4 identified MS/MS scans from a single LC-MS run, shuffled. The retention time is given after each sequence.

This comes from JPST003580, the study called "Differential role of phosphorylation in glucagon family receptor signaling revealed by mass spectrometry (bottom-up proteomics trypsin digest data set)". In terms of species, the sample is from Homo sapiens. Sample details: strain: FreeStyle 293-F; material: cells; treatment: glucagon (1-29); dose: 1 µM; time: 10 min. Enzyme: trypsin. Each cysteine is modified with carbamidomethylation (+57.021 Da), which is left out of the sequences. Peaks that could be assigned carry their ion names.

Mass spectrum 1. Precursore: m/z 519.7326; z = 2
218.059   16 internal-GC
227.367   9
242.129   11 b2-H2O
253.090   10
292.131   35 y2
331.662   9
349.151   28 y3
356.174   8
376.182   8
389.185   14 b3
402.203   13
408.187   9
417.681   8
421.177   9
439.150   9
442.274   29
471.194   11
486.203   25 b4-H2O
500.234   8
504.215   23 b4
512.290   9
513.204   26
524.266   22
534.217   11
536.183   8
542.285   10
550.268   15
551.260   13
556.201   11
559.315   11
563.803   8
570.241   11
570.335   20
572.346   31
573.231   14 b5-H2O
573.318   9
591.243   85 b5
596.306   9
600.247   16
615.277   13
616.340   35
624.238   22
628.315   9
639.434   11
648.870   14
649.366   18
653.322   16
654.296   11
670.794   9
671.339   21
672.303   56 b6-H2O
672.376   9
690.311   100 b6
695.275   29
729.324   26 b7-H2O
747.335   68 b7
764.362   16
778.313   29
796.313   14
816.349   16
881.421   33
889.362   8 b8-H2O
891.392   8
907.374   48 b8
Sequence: KMEDSVGCL
ID confidence: 99%
Also possible: none
Recorded at 31.2 min

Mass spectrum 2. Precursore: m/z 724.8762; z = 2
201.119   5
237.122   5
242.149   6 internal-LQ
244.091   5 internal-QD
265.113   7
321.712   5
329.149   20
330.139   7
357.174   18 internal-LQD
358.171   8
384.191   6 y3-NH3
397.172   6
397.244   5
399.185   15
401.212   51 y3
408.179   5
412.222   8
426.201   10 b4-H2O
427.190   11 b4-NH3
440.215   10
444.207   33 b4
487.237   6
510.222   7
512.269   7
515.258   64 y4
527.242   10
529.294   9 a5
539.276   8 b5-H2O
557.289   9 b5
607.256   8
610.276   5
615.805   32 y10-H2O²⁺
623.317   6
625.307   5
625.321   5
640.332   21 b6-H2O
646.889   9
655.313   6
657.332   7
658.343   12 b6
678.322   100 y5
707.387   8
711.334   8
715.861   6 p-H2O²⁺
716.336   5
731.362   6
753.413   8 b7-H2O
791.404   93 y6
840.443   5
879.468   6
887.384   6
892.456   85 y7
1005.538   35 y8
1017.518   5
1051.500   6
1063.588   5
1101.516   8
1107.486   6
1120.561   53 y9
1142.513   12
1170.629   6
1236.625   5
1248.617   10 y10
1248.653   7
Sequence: SLQDLTLYNPER
ID confidence: 99%
Also possible: none
Recorded at 48.4 min

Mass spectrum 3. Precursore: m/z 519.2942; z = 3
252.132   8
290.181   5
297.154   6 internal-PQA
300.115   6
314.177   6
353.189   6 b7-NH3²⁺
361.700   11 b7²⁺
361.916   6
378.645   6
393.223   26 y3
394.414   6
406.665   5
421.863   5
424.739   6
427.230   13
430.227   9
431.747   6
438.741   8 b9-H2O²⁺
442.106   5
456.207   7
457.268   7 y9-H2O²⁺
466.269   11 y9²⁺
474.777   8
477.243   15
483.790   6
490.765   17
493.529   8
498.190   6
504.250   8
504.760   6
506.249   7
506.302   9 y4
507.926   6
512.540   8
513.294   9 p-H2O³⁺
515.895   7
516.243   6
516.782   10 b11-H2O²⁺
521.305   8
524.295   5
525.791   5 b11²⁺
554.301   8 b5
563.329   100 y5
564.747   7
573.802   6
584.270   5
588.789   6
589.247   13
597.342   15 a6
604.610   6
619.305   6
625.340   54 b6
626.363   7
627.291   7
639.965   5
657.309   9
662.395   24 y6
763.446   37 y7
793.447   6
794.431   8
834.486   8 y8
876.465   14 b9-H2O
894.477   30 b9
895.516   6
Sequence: TARPQAPATVGLAFR
ID confidence: 99%
Also possible: none
Recorded at 38.3 min

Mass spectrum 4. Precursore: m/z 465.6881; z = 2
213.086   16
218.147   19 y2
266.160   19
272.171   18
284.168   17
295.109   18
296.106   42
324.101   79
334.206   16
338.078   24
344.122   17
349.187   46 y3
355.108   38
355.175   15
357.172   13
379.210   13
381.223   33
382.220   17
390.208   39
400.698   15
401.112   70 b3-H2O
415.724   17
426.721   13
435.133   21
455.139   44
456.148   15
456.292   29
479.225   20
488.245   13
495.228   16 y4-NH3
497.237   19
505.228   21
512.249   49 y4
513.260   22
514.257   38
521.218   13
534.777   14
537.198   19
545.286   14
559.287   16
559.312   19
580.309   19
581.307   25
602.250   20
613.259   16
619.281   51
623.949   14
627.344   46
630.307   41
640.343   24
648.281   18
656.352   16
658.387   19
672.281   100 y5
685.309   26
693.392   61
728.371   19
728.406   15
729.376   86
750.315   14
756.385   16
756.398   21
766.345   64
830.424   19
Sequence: EECYMAK
ID confidence: 95%
Also possible: none
Recorded at 17.2 min